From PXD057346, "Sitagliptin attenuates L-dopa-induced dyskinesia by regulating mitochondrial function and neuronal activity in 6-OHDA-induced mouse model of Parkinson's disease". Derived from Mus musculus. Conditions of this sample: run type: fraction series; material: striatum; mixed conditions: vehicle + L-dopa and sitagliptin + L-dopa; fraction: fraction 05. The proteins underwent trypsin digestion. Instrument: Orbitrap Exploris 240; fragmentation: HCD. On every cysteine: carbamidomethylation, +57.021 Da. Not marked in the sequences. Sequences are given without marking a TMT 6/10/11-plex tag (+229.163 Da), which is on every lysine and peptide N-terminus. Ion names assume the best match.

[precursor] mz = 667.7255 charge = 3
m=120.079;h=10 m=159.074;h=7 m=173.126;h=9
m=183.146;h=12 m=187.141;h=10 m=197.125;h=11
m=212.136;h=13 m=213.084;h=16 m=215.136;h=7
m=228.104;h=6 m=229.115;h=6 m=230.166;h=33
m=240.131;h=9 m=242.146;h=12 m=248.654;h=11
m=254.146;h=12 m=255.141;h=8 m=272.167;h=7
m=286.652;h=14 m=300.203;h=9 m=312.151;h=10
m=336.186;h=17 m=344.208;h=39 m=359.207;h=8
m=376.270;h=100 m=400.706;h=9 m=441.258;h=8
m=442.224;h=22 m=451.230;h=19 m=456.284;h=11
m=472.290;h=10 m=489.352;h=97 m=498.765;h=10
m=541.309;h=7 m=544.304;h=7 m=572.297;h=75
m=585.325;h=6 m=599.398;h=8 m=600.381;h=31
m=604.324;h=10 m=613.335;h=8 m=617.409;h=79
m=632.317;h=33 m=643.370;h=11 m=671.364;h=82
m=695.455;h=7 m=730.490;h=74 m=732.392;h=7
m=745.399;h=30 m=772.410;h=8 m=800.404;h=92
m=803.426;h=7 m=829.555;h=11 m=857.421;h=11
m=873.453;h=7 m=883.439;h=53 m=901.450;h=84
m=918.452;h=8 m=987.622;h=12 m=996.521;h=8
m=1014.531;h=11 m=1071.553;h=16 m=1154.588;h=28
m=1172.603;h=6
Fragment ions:
376.27: y1
489.35: y2
800.40: b5
901.45: b6
671.36: b4
617.41: y3
572.30: b3
730.49: y4
883.44: b6-H2O
344.21: b1
230.17: cleaved tag
600.38: y3-NH3
1154.59: b9-H2O
1071.55: b8
242.15: internal-LQ
987.62: y7
1014.53: b7
197.13: internal-TL-H2O
829.56: y5
643.37: a4
187.14: internal-TL-CO
772.41: a5
599.40: y3-H2O
996.52: b7-H2O
441.26: b2
873.45: a6
544.30: a3
215.14: internal-TL
159.07: internal-GT
229.12: internal-VE
1172.60: b9
Interpretation: NPMVETLGTVLQLK (confident)
Calculated mass: 2000.1746 Da; Intensity explained: 73%; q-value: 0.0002; Observed mass: 2000.155 Da
Apparently also in the isolation window: ELCLPLQDAFEALPR (3+), giving y2 272.17, y4 456.28, b2 472.29, y5 585.33, b3 632.32, y6 732.39, b4 745.40, y7 803.43, y8 918.45